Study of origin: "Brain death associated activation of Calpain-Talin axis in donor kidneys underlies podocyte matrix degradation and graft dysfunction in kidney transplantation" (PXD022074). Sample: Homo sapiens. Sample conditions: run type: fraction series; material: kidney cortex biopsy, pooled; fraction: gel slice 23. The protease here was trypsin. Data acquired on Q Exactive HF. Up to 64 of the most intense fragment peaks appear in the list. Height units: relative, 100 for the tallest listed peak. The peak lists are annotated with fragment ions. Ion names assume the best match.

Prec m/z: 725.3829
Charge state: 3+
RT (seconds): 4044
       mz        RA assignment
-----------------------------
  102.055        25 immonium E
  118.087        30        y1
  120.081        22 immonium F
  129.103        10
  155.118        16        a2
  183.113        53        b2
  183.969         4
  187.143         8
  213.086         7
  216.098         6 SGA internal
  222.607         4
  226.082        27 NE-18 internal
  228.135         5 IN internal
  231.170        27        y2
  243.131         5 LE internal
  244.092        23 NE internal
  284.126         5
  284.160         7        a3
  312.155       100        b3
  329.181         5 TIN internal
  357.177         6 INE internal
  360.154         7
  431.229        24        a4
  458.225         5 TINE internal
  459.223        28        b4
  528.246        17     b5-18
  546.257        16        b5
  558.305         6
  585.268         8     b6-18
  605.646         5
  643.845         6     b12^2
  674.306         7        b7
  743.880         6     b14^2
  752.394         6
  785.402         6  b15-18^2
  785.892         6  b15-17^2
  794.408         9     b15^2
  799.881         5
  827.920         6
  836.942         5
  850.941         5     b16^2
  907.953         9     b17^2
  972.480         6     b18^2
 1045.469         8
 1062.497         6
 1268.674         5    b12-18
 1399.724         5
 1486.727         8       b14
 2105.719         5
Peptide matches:
* [Delta:H(2)C(2)]-VGEFSGANKEKLEATINELV [high]
Modified residues: an acetaldehyde adduct on the N-terminus
Cleavages seen: 12 of 19
Taxon: Homo sapiens
Neutral mass: 2173.127 Da